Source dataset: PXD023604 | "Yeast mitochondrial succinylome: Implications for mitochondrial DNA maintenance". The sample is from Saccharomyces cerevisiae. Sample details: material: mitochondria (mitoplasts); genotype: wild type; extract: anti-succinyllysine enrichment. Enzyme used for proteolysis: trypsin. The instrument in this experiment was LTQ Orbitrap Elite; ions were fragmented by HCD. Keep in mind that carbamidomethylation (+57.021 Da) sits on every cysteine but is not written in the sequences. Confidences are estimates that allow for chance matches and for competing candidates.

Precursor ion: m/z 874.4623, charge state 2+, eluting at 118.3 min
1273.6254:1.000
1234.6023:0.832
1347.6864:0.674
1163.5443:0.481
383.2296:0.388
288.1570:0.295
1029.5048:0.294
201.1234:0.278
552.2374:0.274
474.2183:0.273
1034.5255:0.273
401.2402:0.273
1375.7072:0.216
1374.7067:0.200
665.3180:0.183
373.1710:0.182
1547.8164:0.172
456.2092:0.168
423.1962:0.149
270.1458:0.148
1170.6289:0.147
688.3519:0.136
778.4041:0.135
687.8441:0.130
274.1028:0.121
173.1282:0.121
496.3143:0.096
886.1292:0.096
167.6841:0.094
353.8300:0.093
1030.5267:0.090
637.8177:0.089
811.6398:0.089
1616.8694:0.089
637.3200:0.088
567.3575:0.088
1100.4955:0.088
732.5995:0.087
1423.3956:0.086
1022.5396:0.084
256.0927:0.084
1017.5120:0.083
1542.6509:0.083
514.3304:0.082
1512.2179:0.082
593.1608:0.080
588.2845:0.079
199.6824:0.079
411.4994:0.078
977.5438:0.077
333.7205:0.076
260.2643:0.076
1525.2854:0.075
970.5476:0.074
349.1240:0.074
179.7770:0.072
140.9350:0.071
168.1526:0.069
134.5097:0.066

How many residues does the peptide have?
A total of 15 residues.

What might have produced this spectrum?
SLSILAEQQLIEM[Oxidation]EK (confidence 0.99)

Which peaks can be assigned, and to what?
173.13 a2; 201.12 b2; 270.15 b3-H2O; 288.16 b3; 383.23 b4-H2O; 401.24 b4; 423.20 y3; 496.31 b5-H2O; 514.33 b5; 552.24 y4; 567.36 b6-H2O; 665.32 y5; 778.40 y6; 1017.51 y8-NH3; 1034.53 y8; 1163.54 y9; 1234.60 y10; 1347.69 y11; 1547.82 y13

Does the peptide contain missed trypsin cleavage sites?
Missed sites: 0.

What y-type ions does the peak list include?
y3, y4, y5, y6, y8, y9, y10, y11 and y13.

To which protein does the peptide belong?
Mitochondrial import receptor subunit TOM22 (TOM22, P49334), residues 114 to 128.